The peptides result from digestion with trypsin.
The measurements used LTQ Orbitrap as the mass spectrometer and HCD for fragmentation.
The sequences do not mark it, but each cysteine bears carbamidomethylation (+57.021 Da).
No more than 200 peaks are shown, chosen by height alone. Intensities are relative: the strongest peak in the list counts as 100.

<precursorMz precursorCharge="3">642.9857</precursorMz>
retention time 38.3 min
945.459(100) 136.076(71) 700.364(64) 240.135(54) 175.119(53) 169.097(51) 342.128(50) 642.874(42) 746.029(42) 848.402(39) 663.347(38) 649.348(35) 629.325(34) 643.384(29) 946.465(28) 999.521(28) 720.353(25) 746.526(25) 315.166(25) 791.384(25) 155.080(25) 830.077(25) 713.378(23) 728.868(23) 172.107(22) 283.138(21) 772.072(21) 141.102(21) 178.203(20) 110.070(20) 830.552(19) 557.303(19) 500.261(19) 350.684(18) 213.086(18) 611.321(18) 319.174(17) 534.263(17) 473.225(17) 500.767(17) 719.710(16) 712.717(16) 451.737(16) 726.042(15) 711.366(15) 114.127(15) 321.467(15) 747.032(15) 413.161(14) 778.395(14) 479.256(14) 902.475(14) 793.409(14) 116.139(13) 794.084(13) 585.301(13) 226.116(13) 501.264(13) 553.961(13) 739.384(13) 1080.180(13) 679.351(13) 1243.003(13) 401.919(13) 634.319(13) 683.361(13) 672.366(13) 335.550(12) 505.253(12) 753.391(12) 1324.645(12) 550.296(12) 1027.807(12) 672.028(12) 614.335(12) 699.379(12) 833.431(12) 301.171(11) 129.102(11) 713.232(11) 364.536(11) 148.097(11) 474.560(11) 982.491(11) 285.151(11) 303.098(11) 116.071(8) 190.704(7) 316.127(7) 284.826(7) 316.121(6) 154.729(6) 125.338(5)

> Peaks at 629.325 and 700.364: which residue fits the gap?
A gap of 71.039 fits alanine (A), residue mass 71.037.

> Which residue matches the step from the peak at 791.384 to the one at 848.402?
Gap: 57.018 | Match: glycine (G) | Residue mass: 57.021

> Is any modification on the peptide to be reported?
Yes, the peptide carries dimethylation on the N-terminus and dimethylation on K3.

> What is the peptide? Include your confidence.
[Dimethyl]-DSK[Dimethyl]NQAPGQPGASQWGSR
Match confidence: fairly confident

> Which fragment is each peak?
116.071 a1; 175.119 y1; 213.086 b2-H2O; 283.138 int PGQ; 315.166 b5(2+); 319.174 y3; 350.684 b6(2+); 473.225 y9(2+); 505.253 y4; 611.321 b5-H2O; 629.325 b5; 672.366 a6; 700.364 b6; 720.353 y6; 791.384 y7; 848.402 y8; 945.459 y9; 946.465 y9 isotope; 982.491 b9

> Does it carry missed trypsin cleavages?
Zero.